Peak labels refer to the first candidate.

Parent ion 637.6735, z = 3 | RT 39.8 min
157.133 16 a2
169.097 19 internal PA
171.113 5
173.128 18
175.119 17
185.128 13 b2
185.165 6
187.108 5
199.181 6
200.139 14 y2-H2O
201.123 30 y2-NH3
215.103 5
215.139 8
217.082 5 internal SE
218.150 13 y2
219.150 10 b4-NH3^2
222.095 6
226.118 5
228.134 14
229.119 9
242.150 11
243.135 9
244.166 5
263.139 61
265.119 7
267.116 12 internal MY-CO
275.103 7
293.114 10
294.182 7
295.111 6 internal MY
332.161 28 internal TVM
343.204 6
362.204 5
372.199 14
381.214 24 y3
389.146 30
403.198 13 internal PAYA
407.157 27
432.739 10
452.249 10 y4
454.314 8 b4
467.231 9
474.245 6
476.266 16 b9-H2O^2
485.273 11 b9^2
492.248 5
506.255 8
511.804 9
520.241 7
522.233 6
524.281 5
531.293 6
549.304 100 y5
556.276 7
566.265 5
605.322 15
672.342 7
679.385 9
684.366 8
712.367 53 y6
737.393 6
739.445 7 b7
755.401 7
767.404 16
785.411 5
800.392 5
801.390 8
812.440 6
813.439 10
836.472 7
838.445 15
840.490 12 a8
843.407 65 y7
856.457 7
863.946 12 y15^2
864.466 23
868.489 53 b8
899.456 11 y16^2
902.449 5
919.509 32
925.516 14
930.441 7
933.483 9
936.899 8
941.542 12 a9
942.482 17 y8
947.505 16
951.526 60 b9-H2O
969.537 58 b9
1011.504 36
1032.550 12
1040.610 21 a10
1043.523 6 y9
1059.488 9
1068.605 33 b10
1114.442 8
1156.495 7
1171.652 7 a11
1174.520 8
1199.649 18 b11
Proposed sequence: IAIRPTSETVMYPAYAK, 99%
Chemical formula: C87H139N21O25S | Precursor mass error: +0.8 ppm | Share of listed intensity explained: 53% | Neutral mass: 1909.999 Da | Specificity: one end was not made by the enzyme | Order not fixed by the main ion series: I3-R4, P5-S7, A16-K17

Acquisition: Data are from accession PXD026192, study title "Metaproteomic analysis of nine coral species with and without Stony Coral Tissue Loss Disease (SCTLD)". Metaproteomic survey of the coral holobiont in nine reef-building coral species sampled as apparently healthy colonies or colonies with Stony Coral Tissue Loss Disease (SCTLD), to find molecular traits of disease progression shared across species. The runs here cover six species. Proteolysis: trypsin. The data come from Orbitrap Fusion Lumos.